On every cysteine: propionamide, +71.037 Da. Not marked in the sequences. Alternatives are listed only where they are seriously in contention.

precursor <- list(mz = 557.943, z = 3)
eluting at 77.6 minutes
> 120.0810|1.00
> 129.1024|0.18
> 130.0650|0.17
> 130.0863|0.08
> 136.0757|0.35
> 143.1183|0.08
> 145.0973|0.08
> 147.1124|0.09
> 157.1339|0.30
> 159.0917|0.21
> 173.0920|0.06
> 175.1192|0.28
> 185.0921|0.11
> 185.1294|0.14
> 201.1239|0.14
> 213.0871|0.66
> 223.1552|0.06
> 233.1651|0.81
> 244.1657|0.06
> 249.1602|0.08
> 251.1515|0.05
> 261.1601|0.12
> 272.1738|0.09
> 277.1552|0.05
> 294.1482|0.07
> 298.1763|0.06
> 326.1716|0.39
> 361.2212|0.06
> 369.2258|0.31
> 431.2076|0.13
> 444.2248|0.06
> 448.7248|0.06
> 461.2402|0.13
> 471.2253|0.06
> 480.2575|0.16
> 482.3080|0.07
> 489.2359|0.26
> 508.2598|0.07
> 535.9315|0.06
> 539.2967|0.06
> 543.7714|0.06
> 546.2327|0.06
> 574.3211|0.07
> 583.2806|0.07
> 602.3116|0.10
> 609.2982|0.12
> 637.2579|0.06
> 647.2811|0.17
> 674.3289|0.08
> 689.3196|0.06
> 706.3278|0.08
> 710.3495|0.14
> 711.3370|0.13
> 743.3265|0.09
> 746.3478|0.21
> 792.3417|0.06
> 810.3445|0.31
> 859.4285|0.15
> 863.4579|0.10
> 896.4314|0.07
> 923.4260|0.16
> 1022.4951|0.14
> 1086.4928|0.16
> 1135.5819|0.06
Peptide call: FIPDIYIYTDHM(+15.99)K
ID confidence: firm, 99%
Competing matches: none in contention
Chemical formula: C79H114N16O22S | Theoretical neutral mass: 1670.8014 Da | Explained intensity: 53% | Bonds covered: 9 of 12 | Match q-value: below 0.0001 | Protein's organism: Homo sapiens | Observed mass: 1670.807 Da
Labelled peaks:
- 120.0810: immonium F
- 233.1651: a(2)
- 326.1716: int. IPD
- 136.0757: immonium Y
- 810.3445: y(6)
- 489.2359: int. PDIY
- 746.3478: y(6)-64
- 129.1024: y(1)-18
- 647.2811: y(5)
- 1086.4928: y(8)
- 923.4260: y(7)
- 859.4285: y(7)-64
- 1022.4951: y(8)-64
- 431.2076: y(3)
- 261.1601: b(2)
- 147.1124: y(1)
- 706.3278: y(11)^2
- 674.3289: y(11)-64^2
- 130.0863: y(1)-17
- 583.2806: y(5)-64
- 294.1482: y(2)
- 1135.5819: y(9)-64
- 792.3417: y(6)-18
- 471.2253: y(11)^3
- 546.2327: y(4)

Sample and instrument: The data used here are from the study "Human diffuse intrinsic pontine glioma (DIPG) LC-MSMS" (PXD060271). The sample under study is from Homo sapiens. Digested with trypsin. Instrument and fragmentation method: Q Exactive HF, HCD.